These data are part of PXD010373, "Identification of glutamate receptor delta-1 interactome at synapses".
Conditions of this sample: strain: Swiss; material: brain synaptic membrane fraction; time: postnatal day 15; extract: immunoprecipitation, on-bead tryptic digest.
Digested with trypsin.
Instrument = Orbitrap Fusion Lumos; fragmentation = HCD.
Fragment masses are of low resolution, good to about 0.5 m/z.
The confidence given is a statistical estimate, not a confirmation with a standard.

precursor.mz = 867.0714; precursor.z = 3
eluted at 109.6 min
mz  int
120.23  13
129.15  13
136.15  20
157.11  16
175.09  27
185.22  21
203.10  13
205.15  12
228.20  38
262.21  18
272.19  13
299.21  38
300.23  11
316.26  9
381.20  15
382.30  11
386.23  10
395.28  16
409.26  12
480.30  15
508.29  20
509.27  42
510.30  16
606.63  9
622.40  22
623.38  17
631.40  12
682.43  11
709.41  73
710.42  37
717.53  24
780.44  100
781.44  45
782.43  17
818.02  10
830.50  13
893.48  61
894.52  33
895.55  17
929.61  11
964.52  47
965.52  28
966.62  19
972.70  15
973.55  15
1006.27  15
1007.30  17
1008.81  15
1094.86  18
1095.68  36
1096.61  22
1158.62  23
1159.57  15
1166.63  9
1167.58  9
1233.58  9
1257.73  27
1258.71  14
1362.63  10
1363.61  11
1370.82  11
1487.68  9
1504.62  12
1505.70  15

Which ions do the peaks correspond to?
120.23	imm. F
136.15	imm. Y
157.11	y1-H2O
175.09	y1
205.15	b2
262.21	b3
381.20	a4
395.28	y3
409.26	b4
480.30	a5
508.29	b5
509.27	y4
510.30	y4 isotope
622.40	y5
709.41	y6
710.42	y6 isotope
717.53	b13(2+)
780.44	y7
781.44	y7 isotope
893.48	y8
894.52	y8 isotope
964.52	y9
965.52	y9 isotope
1095.68	y10
1096.61	y10 isotope
1166.63	y11
1233.58	b11
1362.63	b12
1363.61	b12 isotope
1487.68	b14-NH3
1504.62	b14

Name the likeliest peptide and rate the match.
1) GFGFVTMTNYDEAAMAIASLNGYR (confidence 99%)

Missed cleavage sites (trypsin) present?
Zero missed sites.

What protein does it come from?
ELAV-like protein 4 (Elavl4, Q61701), residues 344 to 367 (other genes whose proteins hold it: 2).

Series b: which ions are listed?
b2, b3, b4, b5, b11, b12, b13 and b14.